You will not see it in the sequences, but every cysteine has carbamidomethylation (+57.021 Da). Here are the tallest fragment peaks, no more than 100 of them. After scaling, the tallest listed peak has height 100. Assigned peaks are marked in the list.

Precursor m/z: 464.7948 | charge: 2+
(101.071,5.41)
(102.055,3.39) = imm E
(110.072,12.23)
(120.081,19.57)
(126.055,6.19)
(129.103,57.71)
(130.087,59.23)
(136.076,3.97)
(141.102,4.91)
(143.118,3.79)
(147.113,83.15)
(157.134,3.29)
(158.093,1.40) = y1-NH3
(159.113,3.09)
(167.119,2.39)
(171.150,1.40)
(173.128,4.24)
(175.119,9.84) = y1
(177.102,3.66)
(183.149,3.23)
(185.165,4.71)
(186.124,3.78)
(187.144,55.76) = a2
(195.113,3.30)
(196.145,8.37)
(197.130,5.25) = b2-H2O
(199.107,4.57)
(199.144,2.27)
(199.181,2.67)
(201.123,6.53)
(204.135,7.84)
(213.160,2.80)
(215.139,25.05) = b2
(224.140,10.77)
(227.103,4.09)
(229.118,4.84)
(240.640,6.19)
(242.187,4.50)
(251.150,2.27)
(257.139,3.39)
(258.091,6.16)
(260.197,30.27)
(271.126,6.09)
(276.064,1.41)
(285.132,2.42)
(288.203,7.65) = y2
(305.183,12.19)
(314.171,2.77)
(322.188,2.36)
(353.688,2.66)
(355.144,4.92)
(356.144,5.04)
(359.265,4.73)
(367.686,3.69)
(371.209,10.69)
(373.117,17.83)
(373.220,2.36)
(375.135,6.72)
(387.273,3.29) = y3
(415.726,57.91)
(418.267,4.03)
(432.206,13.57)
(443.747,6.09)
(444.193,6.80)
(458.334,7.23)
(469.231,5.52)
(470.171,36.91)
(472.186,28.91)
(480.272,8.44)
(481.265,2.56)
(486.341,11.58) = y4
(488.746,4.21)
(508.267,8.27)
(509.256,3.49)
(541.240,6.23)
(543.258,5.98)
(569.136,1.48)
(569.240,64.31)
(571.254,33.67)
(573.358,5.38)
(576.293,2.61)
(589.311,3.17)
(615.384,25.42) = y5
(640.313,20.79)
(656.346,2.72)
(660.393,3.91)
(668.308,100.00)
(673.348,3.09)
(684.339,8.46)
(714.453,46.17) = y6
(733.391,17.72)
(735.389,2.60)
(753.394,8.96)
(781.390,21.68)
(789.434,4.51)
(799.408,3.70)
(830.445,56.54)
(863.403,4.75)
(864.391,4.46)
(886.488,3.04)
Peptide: TLVEVVLR (probable)
Modifications: none; Calculated mass: 927.5753 Da; Mass error: -0.3 ppm; Share of listed intensity explained: 15%; Bond coverage: 6 of 7; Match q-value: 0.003; Protein: DIS3-like exonuclease 2 (DIS3L2, A0A8V0Z2M1); Precursor neutral mass: 927.575 Da; Order not shown by the fragments: T1-L2

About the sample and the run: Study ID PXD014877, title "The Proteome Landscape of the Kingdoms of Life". Digestion protease: trypsin. The peptide ions were fragmented by HCD; the mass spectrometer was Q Exactive.